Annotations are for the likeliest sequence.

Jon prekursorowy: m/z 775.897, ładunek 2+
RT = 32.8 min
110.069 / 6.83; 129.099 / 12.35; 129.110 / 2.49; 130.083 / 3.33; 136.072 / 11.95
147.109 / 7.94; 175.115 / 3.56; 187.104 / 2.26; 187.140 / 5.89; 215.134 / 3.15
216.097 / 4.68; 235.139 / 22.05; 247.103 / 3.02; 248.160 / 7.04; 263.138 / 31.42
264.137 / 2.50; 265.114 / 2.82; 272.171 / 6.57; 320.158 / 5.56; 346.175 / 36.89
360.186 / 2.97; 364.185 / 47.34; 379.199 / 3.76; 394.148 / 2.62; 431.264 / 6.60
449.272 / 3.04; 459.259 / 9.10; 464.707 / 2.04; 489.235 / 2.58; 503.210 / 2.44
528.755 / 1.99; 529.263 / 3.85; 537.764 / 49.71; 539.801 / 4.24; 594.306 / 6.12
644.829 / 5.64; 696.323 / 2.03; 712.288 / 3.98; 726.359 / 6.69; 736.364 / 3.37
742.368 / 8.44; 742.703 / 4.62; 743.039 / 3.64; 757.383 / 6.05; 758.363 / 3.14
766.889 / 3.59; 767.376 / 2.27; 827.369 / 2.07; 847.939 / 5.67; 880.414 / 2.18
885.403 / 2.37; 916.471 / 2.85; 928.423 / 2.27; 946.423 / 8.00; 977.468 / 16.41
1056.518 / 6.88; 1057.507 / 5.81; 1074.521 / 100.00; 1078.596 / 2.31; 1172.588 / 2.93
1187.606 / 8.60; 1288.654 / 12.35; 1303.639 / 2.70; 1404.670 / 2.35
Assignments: 248.160 -> y2 | 379.199 -> y3 | 880.414 -> y7 | 977.468 -> y8 | 489.235 -> y8^2+ | 1074.521 -> y9 | 537.764 -> y9^2+ | 1187.606 -> y10 | 594.306 -> y10^2+ | 1288.654 -> y11 | 644.829 -> y11^2+ | 726.359 -> y12^2+ | 263.138 -> b2 | 364.185 -> b3 | 1172.588 -> b10 | 1303.639 -> b11 | 1404.670 -> b12 | 1056.518 -> y9-H2O | 528.755 -> y9-H2O^2+ | 346.175 -> b3-H2O | 459.259 -> b4-H2O | 766.889 -> parent-H2O^2+ | 767.376 -> parent-NH3^2+ | 696.323 -> internal PPSREE
Suggested sequence: VYTLPPSREEMTK, 0.99
Intensity explained: 65% | Bonds covered: 9 of 12 | Precursor neutral mass: 1549.779 Da | Order not fixed by the main ion series: S7-E10

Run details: Origin (species): Homo sapiens. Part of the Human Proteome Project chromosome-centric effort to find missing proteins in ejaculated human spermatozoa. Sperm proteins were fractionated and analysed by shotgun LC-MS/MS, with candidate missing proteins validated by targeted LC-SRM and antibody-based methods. Recorded for this sample: material: ejaculated spermatozoa. Fragmentation used: HCD.